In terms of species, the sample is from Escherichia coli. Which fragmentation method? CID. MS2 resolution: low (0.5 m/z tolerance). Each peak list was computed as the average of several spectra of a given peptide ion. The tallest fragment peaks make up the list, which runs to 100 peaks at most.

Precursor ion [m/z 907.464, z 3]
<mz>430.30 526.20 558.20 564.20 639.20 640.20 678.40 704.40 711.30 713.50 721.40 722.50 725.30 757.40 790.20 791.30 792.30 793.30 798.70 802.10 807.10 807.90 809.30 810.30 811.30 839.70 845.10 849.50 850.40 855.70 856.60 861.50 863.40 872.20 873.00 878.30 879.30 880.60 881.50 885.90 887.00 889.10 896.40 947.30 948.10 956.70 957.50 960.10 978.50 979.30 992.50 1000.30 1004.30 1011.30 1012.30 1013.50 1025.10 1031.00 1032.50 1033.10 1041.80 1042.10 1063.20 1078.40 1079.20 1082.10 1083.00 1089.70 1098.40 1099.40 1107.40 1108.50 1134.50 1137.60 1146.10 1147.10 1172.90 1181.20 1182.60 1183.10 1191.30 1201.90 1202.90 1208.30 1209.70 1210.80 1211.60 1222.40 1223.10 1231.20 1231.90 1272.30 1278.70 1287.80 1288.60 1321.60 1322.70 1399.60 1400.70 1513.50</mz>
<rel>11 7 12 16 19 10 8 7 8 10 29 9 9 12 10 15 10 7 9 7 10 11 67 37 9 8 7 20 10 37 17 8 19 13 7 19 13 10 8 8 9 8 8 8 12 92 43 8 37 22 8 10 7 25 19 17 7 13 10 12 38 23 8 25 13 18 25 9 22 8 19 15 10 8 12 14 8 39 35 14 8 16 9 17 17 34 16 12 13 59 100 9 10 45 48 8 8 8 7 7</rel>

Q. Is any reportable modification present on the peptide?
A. No reportable modification.

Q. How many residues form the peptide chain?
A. Peptide length = 24 residues.

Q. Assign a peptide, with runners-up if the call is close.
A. ATQPQLGISDPYQLTEEQYQAVLK, probability 99%

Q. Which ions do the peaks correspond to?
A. 430.30 is y4; 526.20 is b5; 558.20 is y5; 639.20 is b6; 640.20 is b6 13C; 704.40 is y6-NH3; 721.40 is y6; 722.50 is y6 13C; 725.30 is y12^2; 791.30 is b8-H2O; 792.30 is b8-H2O 13C; 807.10 is y13^2 or b15^2; 809.30 is b8; 810.30 is b8 13C; 849.50 is y7; 850.40 is y7 13C; 855.70 is y14^2; 878.30 is b9-H2O; 879.30 is b9-H2O 13C; 896.40 is b9; 956.70 is y16^2; 978.50 is y8; 1000.30 is b18^2; 1011.30 is b10; 1012.30 is b10 13C; 1041.80 is y18^2; 1082.10 is b19^2; 1107.40 is y9; 1146.10 is b20^2; 1181.20 is b21^2; 1208.30 is y10; 1210.80 is y21^2; 1231.20 is b22^2; 1278.70 is b23-H2O^2; 1287.80 is b23^2; 1321.60 is y11; 1322.70 is y11 13C; 1399.60 is b13; 1400.70 is b13 13C

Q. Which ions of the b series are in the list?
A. b5, b6, b8, b9, b10, b13, b18, b19, b20, b21, b22 and b23.

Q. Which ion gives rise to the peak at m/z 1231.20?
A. The m/z 1231.20 peak is b22^2, meaning the first 22 residues (ATQPQLGISDPYQLTEEQYQAV), charge 2+.